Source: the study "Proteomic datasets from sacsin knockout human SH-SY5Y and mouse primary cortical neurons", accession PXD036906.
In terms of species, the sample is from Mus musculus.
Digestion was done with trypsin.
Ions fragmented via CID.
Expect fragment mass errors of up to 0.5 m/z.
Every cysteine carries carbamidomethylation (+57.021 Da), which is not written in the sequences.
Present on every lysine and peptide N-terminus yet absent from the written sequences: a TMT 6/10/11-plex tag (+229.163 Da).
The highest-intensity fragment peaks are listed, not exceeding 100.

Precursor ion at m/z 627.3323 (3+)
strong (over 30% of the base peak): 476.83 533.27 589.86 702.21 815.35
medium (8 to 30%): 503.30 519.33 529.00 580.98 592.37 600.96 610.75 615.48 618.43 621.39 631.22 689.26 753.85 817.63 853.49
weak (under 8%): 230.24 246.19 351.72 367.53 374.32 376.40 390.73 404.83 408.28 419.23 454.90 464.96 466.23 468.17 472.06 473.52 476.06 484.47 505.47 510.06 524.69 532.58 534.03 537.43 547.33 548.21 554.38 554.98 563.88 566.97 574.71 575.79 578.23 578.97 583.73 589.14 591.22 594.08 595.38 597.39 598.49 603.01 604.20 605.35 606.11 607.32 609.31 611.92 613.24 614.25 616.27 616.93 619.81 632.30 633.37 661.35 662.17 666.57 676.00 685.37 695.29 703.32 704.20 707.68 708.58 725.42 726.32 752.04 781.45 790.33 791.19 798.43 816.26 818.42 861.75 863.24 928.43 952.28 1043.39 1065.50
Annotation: y7²⁺ at 408.28 | b2 at 466.23 | b7²⁺ at 476.83 | y4 at 503.30 | b3-H2O at 519.33 | b8²⁺ at 533.27 | b9-H2O²⁺ at 580.98 | b9²⁺ at 589.86 | y5-H2O at 613.24 | precursor-H2O³⁺ at 621.39 | y5 at 631.22 | y5 13C at 632.30 | b11²⁺ at 689.26 | y6 at 702.21 | y6 13C at 703.32 | b12²⁺ at 753.85 | y7 at 815.35 | y7 13C at 816.26 | b13²⁺ at 817.63 | b14²⁺ at 853.49 | y8 at 928.43 | y9 at 1043.39 | b8 at 1065.50
Leading candidate: VHAENGDIIAQEQAR
Conf.: 0.99
PTMs: only the fixed ones; Calculated mass: 1878.9751 Da; Error: -0.0 ppm; Matched intensity: 63%; Cleavages seen: 10 of 14; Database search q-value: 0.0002; Protein match: Dihydropyrimidinase-related protein 3 (Dpysl3, Q62188); Neutral mass: 1878.975 Da; Specificity: one end was not made by the enzyme